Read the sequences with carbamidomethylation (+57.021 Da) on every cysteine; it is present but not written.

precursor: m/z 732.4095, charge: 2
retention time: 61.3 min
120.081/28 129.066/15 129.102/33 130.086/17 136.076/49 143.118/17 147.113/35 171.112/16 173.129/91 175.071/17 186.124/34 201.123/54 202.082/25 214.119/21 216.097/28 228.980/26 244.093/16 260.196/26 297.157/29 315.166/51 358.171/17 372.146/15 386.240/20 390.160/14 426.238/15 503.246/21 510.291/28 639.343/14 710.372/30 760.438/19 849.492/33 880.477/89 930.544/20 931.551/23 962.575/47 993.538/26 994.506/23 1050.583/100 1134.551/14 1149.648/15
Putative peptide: ISNVGIGIAESYLK (near certain)
Mods: none
Formula: C66H110N16O21
Calculated monoisotopic mass: 1462.8031 Da
Mass error: +0.9 ppm
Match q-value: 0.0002
Measured neutral mass: 1462.804 Da
Order taken from the database: I1-S2, G5-I6, G7-I8, A9-E10, S11-Y12
Peak labels:
| m/z | ion |
|---|---|
| 1050.583 | y10 |
| 173.129 | a2 |
| 880.477 | y8 |
| 201.123 | b2 |
| 315.166 | b3 |
| 136.076 | immonium Y |
| 147.113 | y1 |
| 186.124 | int(NV-CO) |
| 129.102 | y1-H2O |
| 710.372 | y6 |
| 297.157 | b3-H2O |
| 510.291 | y4 |
| 260.196 | y2 |
| 202.082 | int(SN) |
| 214.119 | int(NV) |
| 143.118 | int(GI-CO) |
| 358.171 | int(SNVG) |
| 130.086 | y1-NH3 |
| 171.112 | int(GI) |
| 1149.648 | y11 |

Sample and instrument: The sample: organism: Metallosphaera javensis and Candidatus Micrarchaeota ARM-1; material: whole cells; treatment: co-culture with symbiont ARM-1. Digestion protease: trypsin. Fragmentation was carried out by HCD, with Orbitrap Exploris 480 as the instrument.